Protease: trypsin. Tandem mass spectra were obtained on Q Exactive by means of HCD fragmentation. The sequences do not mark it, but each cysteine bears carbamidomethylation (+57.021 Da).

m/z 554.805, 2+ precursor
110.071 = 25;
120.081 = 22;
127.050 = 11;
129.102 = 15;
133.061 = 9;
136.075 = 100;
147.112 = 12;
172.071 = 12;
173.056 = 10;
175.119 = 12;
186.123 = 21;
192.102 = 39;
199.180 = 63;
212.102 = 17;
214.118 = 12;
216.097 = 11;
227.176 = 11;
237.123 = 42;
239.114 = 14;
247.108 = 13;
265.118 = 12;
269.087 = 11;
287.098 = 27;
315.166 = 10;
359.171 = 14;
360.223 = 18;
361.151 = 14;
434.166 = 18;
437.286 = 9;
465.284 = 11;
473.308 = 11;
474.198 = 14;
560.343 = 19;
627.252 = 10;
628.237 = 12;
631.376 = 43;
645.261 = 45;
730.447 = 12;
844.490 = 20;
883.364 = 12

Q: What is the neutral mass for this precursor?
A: 1107.595 Da; that is (m/z − 1.00728) times 2.

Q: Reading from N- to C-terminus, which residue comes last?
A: K, that is, lysine.

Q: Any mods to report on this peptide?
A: Nope.

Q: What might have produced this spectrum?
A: YTNVASINVK [firm]

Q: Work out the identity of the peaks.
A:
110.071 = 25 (?);
120.081 = 22 (?);
127.050 = 11 (?);
129.102 = 15 (y1-H2O+);
133.061 = 9 (?);
136.075 = 100 (imm Y);
147.112 = 12 (y1+);
172.071 = 12 (?);
173.056 = 10 (?);
175.119 = 12 (?);
186.123 = 21 (?);
192.102 = 39 (?);
199.180 = 63 (?);
212.102 = 17 (?);
214.118 = 12 (?);
216.097 = 11 (?);
227.176 = 11 (?);
237.123 = 42 (a2+);
239.114 = 14 (?);
247.108 = 13 (b2-H2O+);
265.118 = 12 (b2+);
269.087 = 11 (?);
287.098 = 27 (?);
315.166 = 10 (int. TNV);
359.171 = 14 (?);
360.223 = 18 (y3+);
361.151 = 14 (b3-H2O+);
434.166 = 18 (?);
437.286 = 9 (?);
465.284 = 11 (?);
473.308 = 11 (y4+);
474.198 = 14 (?);
560.343 = 19 (y5+);
627.252 = 10 (?);
628.237 = 12 (?);
631.376 = 43 (y6+);
645.261 = 45 (?);
730.447 = 12 (y7+);
844.490 = 20 (y8+);
883.364 = 12 (?)

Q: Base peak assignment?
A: Peak at m/z 136.075, assigned imm Y: the immonium ion of tyrosine.

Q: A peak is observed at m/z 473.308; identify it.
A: m/z 473.308, ion y4+, the last 4 residues (INVK), charge 1+.